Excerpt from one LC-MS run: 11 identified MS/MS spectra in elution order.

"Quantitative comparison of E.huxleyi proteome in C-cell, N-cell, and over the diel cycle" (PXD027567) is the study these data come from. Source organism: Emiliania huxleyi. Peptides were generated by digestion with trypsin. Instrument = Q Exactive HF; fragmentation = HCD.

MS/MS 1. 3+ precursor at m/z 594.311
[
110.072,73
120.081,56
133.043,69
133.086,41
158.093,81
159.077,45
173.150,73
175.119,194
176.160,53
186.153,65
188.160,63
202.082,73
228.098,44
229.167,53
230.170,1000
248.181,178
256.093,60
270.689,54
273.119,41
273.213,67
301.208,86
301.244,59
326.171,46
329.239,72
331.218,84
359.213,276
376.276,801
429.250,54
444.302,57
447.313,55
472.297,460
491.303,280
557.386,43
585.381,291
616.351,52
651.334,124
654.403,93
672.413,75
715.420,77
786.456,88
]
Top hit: (+229.16)-ELISNASDAC(+57.02)DK(+229.16) (prob. 99%)
Molecular formula: C68[13C]8H127N17[15N]2O27S
Share of listed intensity explained: 71%
Backbone bonds with an ion: 8 of 11
Ion assignments:
| m/z | ion |
|---|---|
| 376.28 | y1 +K(+229.16) |
| 491.30 | y2 +D |
| 651.33 | y3 +C(+57.02) |
| 326.17 | y3++ |
| 359.21 | b1 +(+229.16)-E |
| 472.30 | b2 +L |
| 585.38 | b3 +I |
| 672.41 | b4 +S |
| 786.46 | b5 +N |
| 654.40 | b4-H2O |
| 331.22 | a1 |
| 444.30 | a2 |
| 557.39 | a3 |
| 159.08 | internal AS |
| 202.08 | internal SN |
| 273.12 | internal SNA |
| 133.04 | imm. C(cam) |
| 230.17 | tag ion |

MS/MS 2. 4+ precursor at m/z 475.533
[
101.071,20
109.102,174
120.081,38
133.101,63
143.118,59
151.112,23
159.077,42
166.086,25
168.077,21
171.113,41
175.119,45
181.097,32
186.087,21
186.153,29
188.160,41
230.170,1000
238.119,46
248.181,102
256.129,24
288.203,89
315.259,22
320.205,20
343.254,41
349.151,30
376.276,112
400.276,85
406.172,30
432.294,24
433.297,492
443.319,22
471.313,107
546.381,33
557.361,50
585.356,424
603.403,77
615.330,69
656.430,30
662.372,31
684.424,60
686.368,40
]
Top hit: (+229.16)-LGANVASAQGPTGLGK(+229.16) (prob. 99%)
Molecular formula: C77[13C]8H145N21[15N]2O25
Share of listed intensity explained: 71%
Backbone bonds with an ion: 9 of 15
Protein match: Photosystem II CP43 reaction center protein (psbC, Q4G396)
Ion assignments:
| m/z | ion |
|---|---|
| 376.28 | y1 +K(+229.16) |
| 433.30 | y2 +G |
| 546.38 | y3 +L |
| 603.40 | y4 +G |
| 343.25 | b1 +(+229.16)-L |
| 400.28 | b2 +G |
| 471.31 | b3 +A |
| 585.36 | b4 +N |
| 684.42 | b5 +V |
| 315.26 | a1 |
| 443.32 | a3 |
| 557.36 | a4 |
| 656.43 | a5 |
| 238.12 | internal GPT-H2O |
| 256.13 | internal GPT |
| 101.07 | imm. Q |
| 230.17 | tag ion |

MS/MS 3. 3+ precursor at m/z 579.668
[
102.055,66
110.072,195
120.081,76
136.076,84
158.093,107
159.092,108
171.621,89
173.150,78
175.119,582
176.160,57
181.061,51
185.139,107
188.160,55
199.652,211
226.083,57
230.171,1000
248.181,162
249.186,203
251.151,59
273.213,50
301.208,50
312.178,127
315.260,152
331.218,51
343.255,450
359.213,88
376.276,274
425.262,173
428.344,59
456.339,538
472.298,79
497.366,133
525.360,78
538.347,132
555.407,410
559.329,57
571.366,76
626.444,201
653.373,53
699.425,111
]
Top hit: (+229.16)-LIVATNENDILHR (prob. 99%)
Molecular formula: C73[13C]4H130N21[15N]O23
Share of listed intensity explained: 64%
Backbone bonds with an ion: 9 of 12
Ion assignments:
| m/z | ion |
|---|---|
| 175.12 | y1 +R |
| 312.18 | y2 +H |
| 425.26 | y3 +L |
| 538.35 | y4 +I |
| 653.37 | y5 +D |
| 343.26 | b1 +(+229.16)-L |
| 456.34 | b2 +I |
| 555.41 | b3 +V |
| 626.44 | b4 +A |
| 158.09 | y1-NH3 |
| 315.26 | a1 |
| 428.34 | a2 |
| 251.15 | internal LH |
| 102.06 | imm. E |
| 110.07 | imm. H |
| 230.17 | tag ion |

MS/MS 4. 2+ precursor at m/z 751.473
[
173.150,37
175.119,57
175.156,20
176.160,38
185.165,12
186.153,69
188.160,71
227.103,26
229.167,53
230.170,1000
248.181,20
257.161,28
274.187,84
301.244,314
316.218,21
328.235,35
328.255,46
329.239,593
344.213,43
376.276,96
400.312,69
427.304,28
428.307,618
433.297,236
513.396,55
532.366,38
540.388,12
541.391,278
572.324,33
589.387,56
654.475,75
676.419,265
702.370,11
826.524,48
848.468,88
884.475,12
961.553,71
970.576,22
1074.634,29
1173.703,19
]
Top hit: (+229.16)-VVIIGDSGVGK(+229.16) (prob. 98%)
Molecular formula: C62[13C]8H122N14[15N]2O19
Share of listed intensity explained: 84%
Backbone bonds with an ion: 9 of 10
Ion assignments:
| m/z | ion |
|---|---|
| 376.28 | y1 +K(+229.16) |
| 433.30 | y2 +G |
| 532.37 | y3 +V |
| 589.39 | y4 +G |
| 676.42 | y5 +S |
| 848.47 | y7 +GD |
| 961.55 | y8 +I |
| 1074.63 | y9 +I |
| 1173.70 | y10 +V |
| 329.24 | b1 +(+229.16)-V |
| 428.31 | b2 +V |
| 541.39 | b3 +I |
| 654.48 | b4 +I |
| 826.52 | b6 +GD |
| 970.58 | b8 +SG |
| 301.24 | a1 |
| 400.31 | a2 |
| 513.40 | a3 |
| 230.17 | tag ion |

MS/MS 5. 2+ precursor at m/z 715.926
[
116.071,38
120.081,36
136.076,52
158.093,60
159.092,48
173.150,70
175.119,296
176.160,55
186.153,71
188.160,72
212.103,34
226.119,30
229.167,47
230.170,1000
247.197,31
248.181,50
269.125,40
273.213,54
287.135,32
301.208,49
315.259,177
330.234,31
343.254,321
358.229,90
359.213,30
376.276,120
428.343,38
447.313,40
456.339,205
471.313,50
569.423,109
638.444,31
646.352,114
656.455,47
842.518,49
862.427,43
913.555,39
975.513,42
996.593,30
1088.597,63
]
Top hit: (+229.16)-LLLSEGATIER (prob. 99%)
Molecular formula: C60[13C]4H112N15[15N]O20
Share of listed intensity explained: 70%
Backbone bonds with an ion: 8 of 10
Ion assignments:
| m/z | ion |
|---|---|
| 175.12 | y1 +R |
| 646.35 | y6 |
| 862.43 | y8 +SE |
| 975.51 | y9 +L |
| 1088.60 | y10 +L |
| 343.25 | b1 +(+229.16)-L |
| 456.34 | b2 +L |
| 569.42 | b3 +L |
| 656.46 | b4 +S |
| 842.52 | b6 +EG |
| 913.56 | b7 +A |
| 158.09 | y1-NH3 |
| 287.14 | y2-NH3 |
| 638.44 | b4-H2O |
| 996.59 | b8-H2O |
| 315.26 | a1 |
| 428.34 | a2 |
| 230.17 | tag ion |

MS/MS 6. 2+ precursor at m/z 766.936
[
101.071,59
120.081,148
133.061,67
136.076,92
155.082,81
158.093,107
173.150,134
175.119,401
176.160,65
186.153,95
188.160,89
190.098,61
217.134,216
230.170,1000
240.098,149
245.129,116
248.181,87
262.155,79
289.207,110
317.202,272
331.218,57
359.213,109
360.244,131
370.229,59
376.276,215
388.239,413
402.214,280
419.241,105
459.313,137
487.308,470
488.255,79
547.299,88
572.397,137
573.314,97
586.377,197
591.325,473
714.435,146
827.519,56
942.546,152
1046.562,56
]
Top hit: (+229.16)-SAVVQIDATPFR (prob. 99%)
Molecular formula: C66[13C]4H114N17[15N]O20
Share of listed intensity explained: 76%
Backbone bonds with an ion: 9 of 11
Ion assignments:
| m/z | ion |
|---|---|
| 175.12 | y1 +R |
| 419.24 | y3 +PF |
| 591.33 | y5 +AT |
| 1046.56 | y9 |
| 573.31 | y10++ +V |
| 317.20 | b1 +(+229.16)-S |
| 388.24 | b2 +A |
| 487.31 | b3 +V |
| 586.38 | b4 +V |
| 714.44 | b5 +Q |
| 827.52 | b6 +I |
| 942.55 | b7 +D |
| 158.09 | y1-NH3 |
| 402.21 | y3-NH3 |
| 370.23 | b2-H2O |
| 289.21 | a1 |
| 360.24 | a2 |
| 459.31 | a3 |
| 217.13 | internal PF-CO |
| 245.13 | internal PF |
| 101.07 | imm. Q |
| 120.08 | imm. F |
| 230.17 | tag ion |

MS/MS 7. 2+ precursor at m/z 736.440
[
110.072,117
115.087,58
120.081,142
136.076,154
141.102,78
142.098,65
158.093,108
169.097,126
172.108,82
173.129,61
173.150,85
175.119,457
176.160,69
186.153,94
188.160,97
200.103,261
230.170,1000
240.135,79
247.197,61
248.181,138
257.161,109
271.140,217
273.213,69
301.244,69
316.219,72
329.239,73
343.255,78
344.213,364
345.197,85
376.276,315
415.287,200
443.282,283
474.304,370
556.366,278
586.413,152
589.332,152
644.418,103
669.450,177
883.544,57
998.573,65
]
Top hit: (+229.16)-NVLLVDDSIVR (prob. 99%)
Molecular formula: C62[13C]4H115N16[15N]O20
Share of listed intensity explained: 56%
Backbone bonds with an ion: 7 of 10
Ion assignments:
| m/z | ion |
|---|---|
| 175.12 | y1 +R |
| 474.30 | y4 +SIV |
| 589.33 | y5 +D |
| 344.21 | b1 +(+229.16)-N |
| 443.28 | b2 +V |
| 556.37 | b3 +L |
| 669.45 | b4 +L |
| 883.54 | b6 +VD |
| 998.57 | b7 +D |
| 158.09 | y1-NH3 |
| 257.16 | y2-NH3 |
| 316.22 | a1 |
| 415.29 | a2 |
| 230.17 | tag ion |

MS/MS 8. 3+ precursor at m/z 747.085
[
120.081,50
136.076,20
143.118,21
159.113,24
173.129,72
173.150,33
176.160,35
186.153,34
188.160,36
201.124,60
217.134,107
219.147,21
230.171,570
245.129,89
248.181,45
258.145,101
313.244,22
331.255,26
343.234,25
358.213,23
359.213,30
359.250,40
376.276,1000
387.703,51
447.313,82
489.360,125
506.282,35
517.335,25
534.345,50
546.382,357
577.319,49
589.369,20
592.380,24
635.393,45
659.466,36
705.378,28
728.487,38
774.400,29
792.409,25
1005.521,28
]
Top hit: (+229.16)-EFAQSVNIPFLETSAK(+229.16) (prob. 99%)
Molecular formula: C97[13C]8H165N21[15N]2O30
Share of listed intensity explained: 65%
Backbone bonds with an ion: 10 of 15
Ion assignments:
| m/z | ion |
|---|---|
| 376.28 | y1 +K(+229.16) |
| 447.31 | y2 +A |
| 534.35 | y3 +S |
| 635.39 | y4 +T |
| 359.21 | b1 +(+229.16)-E |
| 506.28 | b2 +F |
| 577.32 | b3 +A |
| 705.38 | b4 +Q |
| 792.41 | b5 +S |
| 1005.52 | b7 +VN |
| 359.25 | y1-NH3 |
| 774.40 | b5-H2O |
| 217.13 | internal PF-CO |
| 245.13 | internal PF |
| 358.21 | internal IPF |
| 120.08 | imm. F |
| 230.17 | tag ion |

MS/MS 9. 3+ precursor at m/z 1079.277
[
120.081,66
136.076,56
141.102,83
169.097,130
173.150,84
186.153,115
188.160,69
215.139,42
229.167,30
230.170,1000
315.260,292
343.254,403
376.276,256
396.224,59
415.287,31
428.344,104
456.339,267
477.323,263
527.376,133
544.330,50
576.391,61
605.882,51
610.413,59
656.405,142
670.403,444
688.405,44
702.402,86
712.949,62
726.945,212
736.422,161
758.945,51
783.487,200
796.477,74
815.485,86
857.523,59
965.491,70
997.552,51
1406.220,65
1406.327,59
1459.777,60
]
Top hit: (+229.16)-LIAM(+15.99)ADK(+229.16)GELLFPAINVNDC(+57.02)VTK(+229.16) (prob. 99%)
Molecular formula: C136[13C]12H246N31[15N]3O41S2
Share of listed intensity explained: 71%
Backbone bonds with an ion: 12 of 22
Ion assignments:
| m/z | ion |
|---|---|
| 376.28 | y1 +K(+229.16) |
| 477.32 | y2 +T |
| 576.39 | y3 +V |
| 736.42 | y4 +C(+57.02) |
| 965.49 | y6 +ND |
| 1459.78 | y11 |
| 343.25 | b1 +(+229.16)-L |
| 456.34 | b2 +I |
| 527.38 | b3 +A |
| 702.40 | b9++ |
| 758.95 | b10++ +L |
| 815.49 | b11++ +L |
| 610.41 | b4-CH4SO |
| 656.41 | b4-H2O |
| 796.48 | b6-CH4SO |
| 315.26 | a1 |
| 428.34 | a2 |
| 141.10 | internal PA-CO |
| 169.10 | internal PA |
| 396.22 | internal PAIN |
| 415.29 | internal K(+229.16)G |
| 544.33 | internal ADK(+229.16) |
| 120.08 | imm. F |
| 230.17 | tag ion |

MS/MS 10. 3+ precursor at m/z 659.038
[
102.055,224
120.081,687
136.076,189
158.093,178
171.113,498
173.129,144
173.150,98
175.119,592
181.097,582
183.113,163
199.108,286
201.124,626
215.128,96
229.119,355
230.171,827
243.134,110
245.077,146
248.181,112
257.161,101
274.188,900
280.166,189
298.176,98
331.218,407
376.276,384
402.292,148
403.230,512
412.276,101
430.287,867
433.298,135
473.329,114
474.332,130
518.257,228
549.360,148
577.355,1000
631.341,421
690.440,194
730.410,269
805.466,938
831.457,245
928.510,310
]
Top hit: (+229.16)-TVFIDLEPTVIDEVR (prob. 99%)
Molecular formula: C87[13C]4H148N19[15N]O28
Share of listed intensity explained: 91%
Backbone bonds with an ion: 13 of 14
Ion assignments:
| m/z | ion |
|---|---|
| 175.12 | y1 +R |
| 274.19 | y2 +V |
| 403.23 | y3 +E |
| 518.26 | y4 +D |
| 631.34 | y5 +I |
| 730.41 | y6 +V |
| 831.46 | y7 +T |
| 928.51 | y8 +P |
| 331.22 | b1 +(+229.16)-T |
| 430.29 | b2 +V |
| 577.36 | b3 +F |
| 690.44 | b4 +I |
| 805.47 | b5 +D |
| 158.09 | y1-NH3 |
| 257.16 | y2-NH3 |
| 412.28 | b2-H2O |
| 402.29 | a2 |
| 549.36 | a3 |
| 171.11 | internal PT-CO |
| 173.13 | internal TV-CO |
| 181.10 | internal PT-H2O |
| 183.11 | internal TV-H2O |
| 199.11 | internal PT |
| 201.12 | internal TV |
| 229.12 | internal ID |
| 243.13 | internal LE |
| 245.08 | internal DE |
| 280.17 | internal PTV-H2O |
| 298.18 | internal PTV |
| 102.06 | imm. E |
| 120.08 | imm. F |
| 230.17 | tag ion |

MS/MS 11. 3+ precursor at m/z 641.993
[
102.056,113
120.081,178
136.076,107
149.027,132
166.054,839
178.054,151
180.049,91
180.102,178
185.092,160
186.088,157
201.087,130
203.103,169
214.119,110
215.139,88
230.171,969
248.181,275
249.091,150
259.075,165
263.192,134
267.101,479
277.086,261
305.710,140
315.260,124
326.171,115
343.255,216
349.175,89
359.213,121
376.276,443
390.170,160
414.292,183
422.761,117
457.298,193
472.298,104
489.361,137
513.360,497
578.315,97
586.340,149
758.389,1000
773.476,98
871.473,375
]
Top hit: (+229.16)-INEGDIVNAIM(+15.99)ELTM(+15.99) (prob. 99%)
Molecular formula: C78[13C]4H139N18[15N]O29S2
Share of listed intensity explained: 53%
Backbone bonds with an ion: 7 of 14
Protein match: Nascent polypeptide-associated complex subunit alpha-like UBA domain-containing protein (EMIHUDRAFT_421007, R1DCT2)
Ion assignments:
| m/z | ion |
|---|---|
| 166.05 | y1 +M(+15.99) |
| 267.10 | y2 +T |
| 343.26 | b1 +(+229.16)-I |
| 457.30 | b2 +N |
| 586.34 | b3 +E |
| 758.39 | b5 +GD |
| 871.47 | b6 +I |
| 203.10 | y2-CH4SO |
| 249.09 | y2-H2O |
| 315.26 | a1 |
| 390.17 | internal IM(+15.99)E |
| 102.06 | imm. E |
| 230.17 | tag ion |